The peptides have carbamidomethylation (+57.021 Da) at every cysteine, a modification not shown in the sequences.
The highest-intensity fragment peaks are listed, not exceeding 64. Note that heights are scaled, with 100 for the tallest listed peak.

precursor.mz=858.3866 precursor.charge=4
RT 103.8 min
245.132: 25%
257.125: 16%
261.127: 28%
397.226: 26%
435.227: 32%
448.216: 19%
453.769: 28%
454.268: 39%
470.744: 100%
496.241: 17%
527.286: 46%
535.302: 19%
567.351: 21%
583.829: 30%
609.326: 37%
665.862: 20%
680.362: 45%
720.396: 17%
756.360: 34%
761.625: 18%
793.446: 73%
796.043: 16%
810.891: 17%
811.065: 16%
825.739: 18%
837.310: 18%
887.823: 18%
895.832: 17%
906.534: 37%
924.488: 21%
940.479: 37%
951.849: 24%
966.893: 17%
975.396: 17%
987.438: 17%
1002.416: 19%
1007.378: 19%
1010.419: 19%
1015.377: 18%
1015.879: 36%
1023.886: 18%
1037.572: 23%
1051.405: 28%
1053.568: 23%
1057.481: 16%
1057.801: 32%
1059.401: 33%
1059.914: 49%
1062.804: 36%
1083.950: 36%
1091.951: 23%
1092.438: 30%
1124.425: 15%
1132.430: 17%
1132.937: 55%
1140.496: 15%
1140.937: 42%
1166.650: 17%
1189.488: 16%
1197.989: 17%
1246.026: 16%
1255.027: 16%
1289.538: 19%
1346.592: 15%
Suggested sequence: LM[Oxidation]PEPTAIALLYAQQQQMTTHDNM[Oxidation]GS[Phospho]GSER
Match confidence: 0.50
Other contenders: LM[Oxidation]PEPTAIALLYAQQQQMT[Phospho]THDNM[Oxidation]GSGSER (prob. 0.15); LM[Oxidation]PEPTAIALLYAQQQQMTT[Phospho]HDNM[Oxidation]GSGSER (prob. 0.10); LM[Oxidation]PEPTAIALLYAQQQQM[Oxidation]TTHDNMGS[Phospho]GSER (prob. 0.10)
Peaks accounted for under the best match:
* 448.216 = y4
* 887.823 = y15++
* 951.849 = y16++
* 1015.879 = y17++
* 1051.405 = y18++
* 1132.937 = y19++
* 1189.488 = y20++
* 1246.026 = y21++
* 1057.481 = y28+++
* 261.127 = b2
* 756.360 = b7
* 940.479 = b9
* 1053.568 = b10
* 1166.650 = b11
* 966.893 = y17-H3PO4++
* 1007.378 = y17-NH3++
* 1002.416 = y18-H3PO4++
* 1083.950 = y19-H3PO4++
* 1124.425 = y19-NH3++
* 1140.496 = y20-H3PO4++
* 454.268 = PTAIA internal
* 496.241 = PEPTA internal
* 567.351 = PTAIAL internal
* 609.326 = PEPTAI internal

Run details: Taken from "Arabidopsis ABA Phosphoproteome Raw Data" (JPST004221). The origin of the sample is Arabidopsis thaliana. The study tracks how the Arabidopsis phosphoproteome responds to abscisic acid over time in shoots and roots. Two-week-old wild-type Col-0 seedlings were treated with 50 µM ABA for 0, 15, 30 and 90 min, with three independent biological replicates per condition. Sample details: strain: Col-0; genotype: wild type; material: shoot; treatment: abscisic acid (ABA); dose: 50 µM; time: 90 min; extract: phosphopeptide enrichment (HAMMOC). enzyme=trypsin. Instrument used: Q Exactive. Fragmentation used: HCD.